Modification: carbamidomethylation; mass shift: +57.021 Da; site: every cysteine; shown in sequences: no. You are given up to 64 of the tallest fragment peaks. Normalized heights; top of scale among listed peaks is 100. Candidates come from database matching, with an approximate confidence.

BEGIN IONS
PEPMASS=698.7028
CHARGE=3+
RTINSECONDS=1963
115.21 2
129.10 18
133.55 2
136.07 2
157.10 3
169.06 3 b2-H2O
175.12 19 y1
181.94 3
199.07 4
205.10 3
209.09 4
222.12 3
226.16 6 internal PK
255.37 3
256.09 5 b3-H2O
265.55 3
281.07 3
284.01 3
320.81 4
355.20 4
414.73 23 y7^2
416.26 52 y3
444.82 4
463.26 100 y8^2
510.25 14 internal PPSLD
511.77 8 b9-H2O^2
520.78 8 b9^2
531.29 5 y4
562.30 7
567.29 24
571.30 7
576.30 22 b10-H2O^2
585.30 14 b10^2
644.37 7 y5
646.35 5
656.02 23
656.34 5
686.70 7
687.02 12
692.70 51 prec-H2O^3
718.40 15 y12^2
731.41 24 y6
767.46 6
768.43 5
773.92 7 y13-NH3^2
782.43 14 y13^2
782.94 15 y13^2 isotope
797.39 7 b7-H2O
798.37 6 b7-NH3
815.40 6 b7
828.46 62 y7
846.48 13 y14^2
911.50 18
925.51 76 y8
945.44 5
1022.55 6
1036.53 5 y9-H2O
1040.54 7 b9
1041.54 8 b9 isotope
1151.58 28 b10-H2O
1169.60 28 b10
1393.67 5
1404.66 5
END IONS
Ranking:
#1 EGSEKQRPKEPPSLDQLR	very high
Calculated mass: 2093.0865 Da; Error: +0.0 ppm; Explained intensity: 76%; Bonds covered: 12 of 17; Protein's organism: Homo sapiens; Residues the ladder does not order: E1-E4, P8-K9, Q16-L17

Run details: Biological source: Homo sapiens. Protease for the digest: trypsin. The experiment used HCD for fragmentation.